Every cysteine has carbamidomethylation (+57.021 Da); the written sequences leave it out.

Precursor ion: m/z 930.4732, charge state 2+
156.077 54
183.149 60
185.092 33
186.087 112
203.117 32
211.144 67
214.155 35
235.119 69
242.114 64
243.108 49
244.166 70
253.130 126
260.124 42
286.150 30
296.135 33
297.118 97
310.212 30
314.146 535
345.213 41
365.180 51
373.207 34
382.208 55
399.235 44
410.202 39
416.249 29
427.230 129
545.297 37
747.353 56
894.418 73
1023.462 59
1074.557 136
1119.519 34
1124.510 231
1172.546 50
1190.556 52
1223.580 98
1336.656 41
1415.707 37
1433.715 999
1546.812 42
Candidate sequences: {"ANQLPLVTEFSDETAPK": "very strong, 98%"}
Mods: none
Molecular formula: C82H130N20O29
Calculated mass: 1858.9313 Da
Share of listed intensity explained: 77%
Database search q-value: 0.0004
Taxon: Nematostella vectensis
Residues whose order the peaks leave open: A1-N2, S11-D12, T14-A15, P16-K17
Ion assignments: 183.149 int LP-CO, 186.087 b2, 211.144 int LP, 243.108 int NQ, 244.166 y2, 286.150 a3, 296.135 b3-H2O, 297.118 b3-NH3, 310.212 int PLV, 314.146 b3, 399.235 a4, 410.202 b4-NH3, 416.249 y4, 427.230 b4, 545.297 y5, 747.353 y7, 894.418 y8, 1023.462 y9, 1124.510 y10, 1223.580 y11, 1336.656 y12, 1415.707 y13-H2O, 1433.715 y13, 1546.812 y14

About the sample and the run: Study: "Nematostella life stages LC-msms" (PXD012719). The biological source of the sample is Nematostella vectensis. The digest was prepared with trypsin. The spectra were recorded on Q Exactive. The peak lists were processed by MaxQuant, which moves fragments of known charge to their 1+ m/z.